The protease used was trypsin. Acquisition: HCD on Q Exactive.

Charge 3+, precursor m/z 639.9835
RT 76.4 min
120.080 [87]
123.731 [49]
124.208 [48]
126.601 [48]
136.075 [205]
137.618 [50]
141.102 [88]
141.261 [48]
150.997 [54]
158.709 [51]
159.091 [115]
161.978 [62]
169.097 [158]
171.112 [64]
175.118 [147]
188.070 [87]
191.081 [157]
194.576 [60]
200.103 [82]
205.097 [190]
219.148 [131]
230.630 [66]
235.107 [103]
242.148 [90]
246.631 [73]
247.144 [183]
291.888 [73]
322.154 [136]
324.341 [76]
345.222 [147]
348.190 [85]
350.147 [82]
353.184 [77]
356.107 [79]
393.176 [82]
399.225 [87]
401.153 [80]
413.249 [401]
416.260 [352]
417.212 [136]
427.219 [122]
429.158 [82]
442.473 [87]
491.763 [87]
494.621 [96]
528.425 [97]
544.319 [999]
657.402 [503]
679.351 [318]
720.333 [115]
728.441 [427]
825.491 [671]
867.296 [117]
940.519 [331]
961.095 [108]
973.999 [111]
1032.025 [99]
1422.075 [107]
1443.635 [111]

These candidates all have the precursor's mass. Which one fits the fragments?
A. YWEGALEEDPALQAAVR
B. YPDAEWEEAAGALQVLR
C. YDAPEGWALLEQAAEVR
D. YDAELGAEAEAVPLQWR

The answer is A. Counting the matched b and y ions gives 11 for A, 1 for B, 1 for C and 2 for D.

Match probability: 99%
Interpreted peaks: 544.32 y5, 825.49 y8, 657.40 y6, 728.44 y7, 413.25 y8(2+), 416.26 y4, 940.52 y9, 136.08 immonium Y, 169.10 PA internal, 175.12 y1, 345.22 y3, 322.15 a2, 720.33 b6, 159.09 immonium W, 242.15 LQ internal, 141.10 PA-CO internal, 350.15 b2, 200.10 QA internal, 171.11 AV internal